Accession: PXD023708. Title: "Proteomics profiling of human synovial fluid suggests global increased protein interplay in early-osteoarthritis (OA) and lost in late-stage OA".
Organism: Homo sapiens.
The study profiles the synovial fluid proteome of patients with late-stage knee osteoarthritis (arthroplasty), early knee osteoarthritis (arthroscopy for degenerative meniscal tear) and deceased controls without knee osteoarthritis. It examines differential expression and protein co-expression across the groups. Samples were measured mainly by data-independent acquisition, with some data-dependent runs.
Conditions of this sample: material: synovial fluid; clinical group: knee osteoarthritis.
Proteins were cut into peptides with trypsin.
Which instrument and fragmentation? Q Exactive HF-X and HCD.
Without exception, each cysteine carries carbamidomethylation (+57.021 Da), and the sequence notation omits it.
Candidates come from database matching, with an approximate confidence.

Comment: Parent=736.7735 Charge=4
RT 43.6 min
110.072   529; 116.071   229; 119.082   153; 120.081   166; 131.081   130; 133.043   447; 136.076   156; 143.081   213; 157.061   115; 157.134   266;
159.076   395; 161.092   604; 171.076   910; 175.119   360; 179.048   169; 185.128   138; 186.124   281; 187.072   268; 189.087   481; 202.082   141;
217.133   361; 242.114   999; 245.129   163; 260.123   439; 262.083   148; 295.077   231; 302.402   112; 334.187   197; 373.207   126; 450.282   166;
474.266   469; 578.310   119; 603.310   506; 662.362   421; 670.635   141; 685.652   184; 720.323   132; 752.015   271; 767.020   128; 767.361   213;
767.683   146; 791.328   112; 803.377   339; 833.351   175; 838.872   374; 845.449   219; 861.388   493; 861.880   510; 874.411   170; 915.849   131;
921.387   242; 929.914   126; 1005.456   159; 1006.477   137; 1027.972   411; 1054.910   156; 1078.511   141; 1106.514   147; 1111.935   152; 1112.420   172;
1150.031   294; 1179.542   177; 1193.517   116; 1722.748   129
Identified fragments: y1 = 175.119; y3 = 450.282; y5 = 662.362; y16 2+ = 1111.935; b2 = 187.072; y3-NH3 2+ = 217.133; a2 = 159.076; a3 = 260.123; imm. H = 110.072; imm. F = 120.081; imm. C(cam) = 133.043; imm. Y = 136.076
Ranked matches:
  DATCNCDYNCQHYMECCPDFKR	fairly confident
Modified residues: only the fixed ones
Calculated mass: 2943.0598 Da
Precursor mass error: +1.7 ppm
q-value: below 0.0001
Organism: Homo sapiens